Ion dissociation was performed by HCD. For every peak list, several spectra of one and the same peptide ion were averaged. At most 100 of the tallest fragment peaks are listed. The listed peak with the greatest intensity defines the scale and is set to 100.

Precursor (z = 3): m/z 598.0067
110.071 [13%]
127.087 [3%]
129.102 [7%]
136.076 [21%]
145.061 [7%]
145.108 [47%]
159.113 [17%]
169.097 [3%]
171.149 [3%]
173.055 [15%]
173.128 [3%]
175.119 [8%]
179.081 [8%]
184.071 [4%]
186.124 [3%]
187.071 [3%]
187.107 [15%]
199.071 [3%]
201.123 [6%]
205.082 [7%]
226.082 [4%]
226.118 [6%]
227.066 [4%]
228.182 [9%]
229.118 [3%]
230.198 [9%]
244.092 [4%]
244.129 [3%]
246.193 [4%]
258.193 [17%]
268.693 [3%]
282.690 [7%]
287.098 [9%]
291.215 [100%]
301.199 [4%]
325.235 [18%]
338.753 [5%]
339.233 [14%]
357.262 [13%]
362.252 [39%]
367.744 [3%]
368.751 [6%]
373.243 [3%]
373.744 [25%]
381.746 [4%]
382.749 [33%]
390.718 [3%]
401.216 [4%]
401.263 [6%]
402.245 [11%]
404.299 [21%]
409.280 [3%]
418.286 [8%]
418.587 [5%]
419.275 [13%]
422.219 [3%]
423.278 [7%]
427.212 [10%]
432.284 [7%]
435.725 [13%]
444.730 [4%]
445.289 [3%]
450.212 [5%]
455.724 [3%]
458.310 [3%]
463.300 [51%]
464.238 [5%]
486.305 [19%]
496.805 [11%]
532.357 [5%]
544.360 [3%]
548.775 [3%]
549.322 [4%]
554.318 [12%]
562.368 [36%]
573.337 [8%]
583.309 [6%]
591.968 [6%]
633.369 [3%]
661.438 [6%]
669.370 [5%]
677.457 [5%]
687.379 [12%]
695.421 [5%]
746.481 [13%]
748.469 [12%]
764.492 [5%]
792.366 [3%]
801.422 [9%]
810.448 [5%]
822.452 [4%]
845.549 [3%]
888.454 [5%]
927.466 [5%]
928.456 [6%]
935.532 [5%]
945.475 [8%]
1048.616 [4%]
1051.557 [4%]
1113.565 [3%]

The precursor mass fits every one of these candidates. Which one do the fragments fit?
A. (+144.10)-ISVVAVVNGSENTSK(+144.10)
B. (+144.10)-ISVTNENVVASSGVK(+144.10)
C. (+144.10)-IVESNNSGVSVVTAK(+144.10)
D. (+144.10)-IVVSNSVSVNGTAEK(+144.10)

C

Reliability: 99%
Matched peaks:
| m/z | ion |
|---|---|
| 291.215 | y1 |
| 362.252 | y2 |
| 463.300 | y3 |
| 562.368 | y4 |
| 661.438 | y5 |
| 748.469 | y6 |
| 258.193 | b1 |
| 357.262 | b2 |
| 486.305 | b3 |
| 573.337 | b4 |
| 687.379 | b5 |
| 801.422 | b6 |
| 888.454 | b7 |
| 945.475 | b8 |
| 445.289 | y3-H2O |
| 544.360 | y4-H2O |
| 669.370 | b5-H2O |
| 927.466 | b8-H2O |
| 928.456 | b8-NH3 |
| 1113.565 | b10-H2O |
| 230.198 | a1 |
| 458.310 | a3 |
| 226.118 | int. SGV-H2O |
| 244.129 | int. SGV |
| 145.108 | cleaved tag |